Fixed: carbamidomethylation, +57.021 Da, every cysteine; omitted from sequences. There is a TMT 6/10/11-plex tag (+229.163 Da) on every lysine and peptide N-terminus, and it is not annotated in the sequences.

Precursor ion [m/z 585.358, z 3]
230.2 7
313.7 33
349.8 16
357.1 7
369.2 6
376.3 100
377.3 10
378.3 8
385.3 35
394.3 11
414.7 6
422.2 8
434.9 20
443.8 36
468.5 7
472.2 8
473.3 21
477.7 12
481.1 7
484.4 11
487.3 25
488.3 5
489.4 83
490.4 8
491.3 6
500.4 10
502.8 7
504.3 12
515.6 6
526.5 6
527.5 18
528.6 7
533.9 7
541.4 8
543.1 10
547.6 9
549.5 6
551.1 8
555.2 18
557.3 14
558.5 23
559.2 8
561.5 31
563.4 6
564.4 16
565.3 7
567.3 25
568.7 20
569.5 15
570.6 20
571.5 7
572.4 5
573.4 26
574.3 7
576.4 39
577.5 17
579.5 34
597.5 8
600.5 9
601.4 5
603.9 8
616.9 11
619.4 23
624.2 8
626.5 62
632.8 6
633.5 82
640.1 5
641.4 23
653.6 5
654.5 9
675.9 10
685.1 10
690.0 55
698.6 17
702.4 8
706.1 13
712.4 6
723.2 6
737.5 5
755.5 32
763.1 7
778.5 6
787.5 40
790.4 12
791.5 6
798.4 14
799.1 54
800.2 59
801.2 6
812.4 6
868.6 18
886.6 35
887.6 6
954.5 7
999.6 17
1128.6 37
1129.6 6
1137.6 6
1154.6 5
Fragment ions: y1 +K = 376.3 | y2 +I = 489.4 | y3 +H = 626.5 | y3++ = 313.7 | y4 +E = 755.5 | y5 +L = 868.6 | y6++ +V = 484.4 | y8++ +TA = 570.6 | y11++ +NVA = 712.4 | b6 = 787.5 | b6++ = 394.3 | b7 +V = 886.6 | b7++ = 443.8 | b8 +L = 999.6 | b8++ = 500.4 | b9 +E = 1128.6 | b10++ +H = 633.5 | b11++ +I = 690.0 | y4-H2O = 737.5 | b6-H2O++ = 385.3 | y5++ or b7-H2O++ = 434.9 | precursor-H2O+++ = 579.5 | y1 13C = 377.3 | y2 13C = 490.4 | b7 13C = 887.6 | b9 13C = 1129.6
Rank 1: TNVATAVLEHIK 99%
Monoisotopic mass: 1753.0504 Da; Bonds covered: 8 of 11; Protein: Sec1 family domain-containing protein 1 (SCFD1, Q8WVM8); Taxon: Homo sapiens

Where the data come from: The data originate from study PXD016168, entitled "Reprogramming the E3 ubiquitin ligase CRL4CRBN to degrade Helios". Source species: Homo sapiens. The sample: run type: fraction series; strain: Jurkat; material: cells; health: T-cell acute lymphoblastic leukemia cell line; time: 4 hours; tmt channels: vehicle (DMSO) x3, ALV1 1 µM, ALV2 1 µM; fraction: 22. Peptides were produced with trypsin as the protease. The mass spectrometer used was Orbitrap Fusion Lumos, with CID as the fragmentation method. Fragment tolerance: 0.5 m/z.